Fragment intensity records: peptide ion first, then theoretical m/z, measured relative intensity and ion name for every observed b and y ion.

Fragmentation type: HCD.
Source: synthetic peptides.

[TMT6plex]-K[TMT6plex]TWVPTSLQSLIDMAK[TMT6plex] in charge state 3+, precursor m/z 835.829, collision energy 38
344.742 13 b2++
376.276 49 y1
437.781 59 b3++
447.313 43 y2
487.315 100 b4++
535.842 5 b5++
578.353 68 y3
586.366 34 b6++
587.428 11 b1
629.882 66 b7++
686.424 28 b8++
688.476 16 b2
693.380 88 y4
750.453 44 b9++
793.969 39 b10++
806.464 64 y5
850.511 6 b11++
874.555 31 b3
919.548 25 y6
964.567 5 b13++
973.624 57 b4
1006.580 36 y7
1134.639 12 y8
1258.756 8 b7
1371.840 6 b8
1532.856 7 y12

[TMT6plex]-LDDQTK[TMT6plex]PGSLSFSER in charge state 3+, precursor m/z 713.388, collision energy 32
175.119 50 y1
343.254 13 b1
458.281 33 b2
573.308 70 b3
580.340 100 b6++
625.294 7 y5
657.377 7 b8++
668.875 10 y10++
700.893 10 b9++
701.367 13 b4
719.399 7 y11++
738.378 3 y6
757.435 13 b10++
783.428 87 y12++
800.951 20 b11++
802.414 7 b5
840.941 33 y13++
874.485 10 b12++
882.432 3 y8
898.455 20 y14++
918.001 10 b13++
979.484 60 y9
982.522 40 b14++

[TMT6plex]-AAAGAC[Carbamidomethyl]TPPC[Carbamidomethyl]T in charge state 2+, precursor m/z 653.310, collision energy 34
280.096 8 y2
301.207 4 b1
372.244 7 b2
377.149 24 y3
443.282 8 b3
474.202 100 y4
500.303 12 b4
571.340 21 b5
575.249 2 y5
731.371 34 b6
832.418 44 b7

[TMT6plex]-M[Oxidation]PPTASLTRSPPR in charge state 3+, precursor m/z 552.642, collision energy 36
175.119 20 y1
306.682 2 y5++
357.206 3 y6++
369.224 16 y3
377.206 24 b1
413.748 3 y7++
456.257 21 y4
457.264 7 y8++
474.258 2 b2
492.783 9 y9++
543.307 3 y10++
571.311 5 b3
591.833 16 y11++
600.834 4 b9++
612.358 10 y5
640.359 100 y12++
644.350 4 b10++
672.359 5 b4
713.405 2 y6
741.403 2 b12++
743.396 5 b5
830.428 5 b6
913.521 1 y8
943.512 1 b7
1182.659 1 y11
1279.712 1 y12

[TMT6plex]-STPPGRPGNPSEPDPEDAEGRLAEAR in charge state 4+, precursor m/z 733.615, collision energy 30
175.119 4 y1
246.156 39 y2
386.725 13 y7++
413.243 9 b6++
418.250 9 b2
486.765 26 y9++
544.278 9 y10++
547.301 4 b9++
657.326 100 y12++
703.865 13 b12++
763.366 9 y14++
809.905 91 b14++
896.102 22 b24+++
980.466 13 b17++

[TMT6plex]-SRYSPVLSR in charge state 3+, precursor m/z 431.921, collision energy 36
175.119 56 y1
237.155 33 b2++
237.655 6 y4++
262.151 18 y2
286.182 14 y5++
317.202 8 b1
318.687 6 b3++
362.203 29 b4++
375.235 51 y3
410.729 10 b5++
460.264 45 b6++
473.303 7 b2
474.303 51 y4
489.280 3 y8++
516.806 22 b7++
560.322 22 b8++
571.356 100 y5
658.388 31 y6
820.451 3 b5
821.452 25 y7
919.520 16 b6

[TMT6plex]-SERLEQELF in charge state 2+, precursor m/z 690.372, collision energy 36
166.086 13 y1
279.170 6 y2
317.202 3 b1
422.740 21 b5++
446.245 3 b2
486.769 20 b6++
551.291 100 b7++
602.346 4 b3
607.833 31 b8++
844.473 10 b5
934.499 8 y7
972.531 8 b6
1063.542 4 y8
1101.574 24 b7
1214.658 3 b8

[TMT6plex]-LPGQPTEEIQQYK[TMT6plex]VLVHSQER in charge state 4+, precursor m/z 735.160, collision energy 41
175.119 23 y1
304.162 2 y2
328.659 6 y5++
343.254 100 b1
432.220 5 y3
440.307 5 b2
497.328 40 b3
519.252 11 y4
625.387 89 b4
656.311 25 y5
662.899 11 y9++
744.430 17 y10++
755.379 16 y6
808.460 11 y11++
868.464 13 y7
872.489 13 y12++
929.031 5 y13++
952.530 6 b7
967.532 8 y8
993.552 6 y14++
1058.073 3 y15++
1081.573 7 b8
1249.664 4 y19++

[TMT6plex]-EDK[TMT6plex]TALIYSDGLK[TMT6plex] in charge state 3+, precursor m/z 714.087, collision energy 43
359.213 11 b1
376.276 50 y1
416.252 8 b3++
466.776 29 b4++
474.240 34 b2
489.360 8 y2
502.295 100 b5++
546.381 62 y3
558.837 76 b6++
615.379 22 b7++
661.408 14 y4
696.911 5 b8++
740.427 2 b9++
748.440 25 y5
797.940 5 b10++
826.451 3 b11++
831.498 3 b3
834.011 2 y11++
891.524 1 y12++
911.504 20 y6
932.545 8 b4
1003.582 8 b5
1024.588 6 y7
1116.667 6 b6
1137.672 3 y8
1208.709 2 y9
1229.751 3 b7

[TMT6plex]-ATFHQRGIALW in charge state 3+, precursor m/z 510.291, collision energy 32
205.097 16 y1
301.207 1 b1
318.181 3 y2
402.255 2 b2
485.775 3 b6++
514.285 6 b7++
549.323 5 b3
570.827 27 b8++
606.346 100 b9++
662.888 37 b10++
686.382 1 b4
843.484 2 y7
1211.685 1 b9

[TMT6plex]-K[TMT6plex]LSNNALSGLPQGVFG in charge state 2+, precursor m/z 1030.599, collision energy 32
223.108 14 y2
379.198 1 y4
507.256 2 y5
587.428 16 b1
604.309 64 y6
643.895 22 b8++
672.406 100 b9++
700.512 8 b2
717.393 2 y7
728.948 65 b10++
777.474 2 b11++
787.544 4 b3
841.504 8 b12++
870.014 10 b13++
901.587 4 b4
919.549 5 b14++
1015.630 8 b5
1086.667 11 b6
1199.751 12 b7
1286.783 8 b8
1343.805 21 b9
1456.889 28 b10

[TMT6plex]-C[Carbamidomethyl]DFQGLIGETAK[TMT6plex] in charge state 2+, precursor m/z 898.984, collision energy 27
376.276 47 y1
390.201 28 b1
447.313 26 y2
505.228 100 b2
548.361 42 y3
652.296 23 b3
677.403 10 y4
734.425 76 y5
780.355 34 b4
837.376 17 b5
847.509 36 y6
950.460 35 b6
960.593 8 y7
1017.614 26 y8
1063.544 26 b7
1120.566 4 b8
1145.673 8 y9
1249.608 11 b9
1292.741 19 y10
1350.656 4 b10
1407.768 6 y11
1421.693 6 b11

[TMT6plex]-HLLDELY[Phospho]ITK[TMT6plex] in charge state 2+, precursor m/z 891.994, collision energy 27
367.229 41 b1
376.276 64 y1
477.323 27 y2
480.313 50 b2
590.407 10 y3
593.397 28 b3
708.424 100 b4
833.437 20 y4
837.467 19 b5
946.521 18 y5
1075.564 16 y6
1190.591 22 y7
1193.581 9 b7
1303.675 19 y8
1306.665 10 b8
1416.759 21 y9